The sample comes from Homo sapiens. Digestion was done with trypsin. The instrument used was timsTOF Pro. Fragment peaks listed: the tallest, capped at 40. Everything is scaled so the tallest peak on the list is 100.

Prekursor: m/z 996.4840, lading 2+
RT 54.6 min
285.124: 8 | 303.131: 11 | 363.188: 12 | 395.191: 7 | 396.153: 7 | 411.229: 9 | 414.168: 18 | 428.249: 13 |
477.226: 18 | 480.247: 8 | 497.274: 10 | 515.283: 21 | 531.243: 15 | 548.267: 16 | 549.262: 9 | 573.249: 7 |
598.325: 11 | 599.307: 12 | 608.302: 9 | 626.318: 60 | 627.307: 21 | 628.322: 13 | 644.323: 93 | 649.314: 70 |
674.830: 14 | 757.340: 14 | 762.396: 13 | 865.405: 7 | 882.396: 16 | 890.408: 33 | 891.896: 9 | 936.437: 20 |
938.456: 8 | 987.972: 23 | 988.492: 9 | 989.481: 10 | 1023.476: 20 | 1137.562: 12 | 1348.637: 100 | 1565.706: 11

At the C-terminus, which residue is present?
Lysine, written K.

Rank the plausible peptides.
1. VISQSEPDLSC(+71.04)ITANTDK, 0.99

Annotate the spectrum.
SQS internal	303.13
y3	363.19
b4	428.25
y4	477.23
b5-H2O	497.27
b5	515.28
y5-NH3	531.24
y5	548.27
b6-H2O	626.32
b6	644.32
y6	649.31
y12^2	674.83
y7	762.40
y16^2	890.41
y8	936.44
precursor-NH3^2	987.97
y9	1023.48
y12	1348.64

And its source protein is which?
Voltage-dependent R-type calcium channel subunit alpha-1E (CACNA1E, Q15878), residues 1045 to 1062.

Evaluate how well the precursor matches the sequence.
Computed m/z 996.4831, giving +0.9 ppm error.

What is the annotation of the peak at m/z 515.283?
The signal at m/z 515.283 is annotated b5: the first 5 residues (VISQS), charge 1+.

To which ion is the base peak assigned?
The peak at m/z 1348.637 is the ion y12, which here means the last 12 residues (PDLSCITANTDK), charge 1+.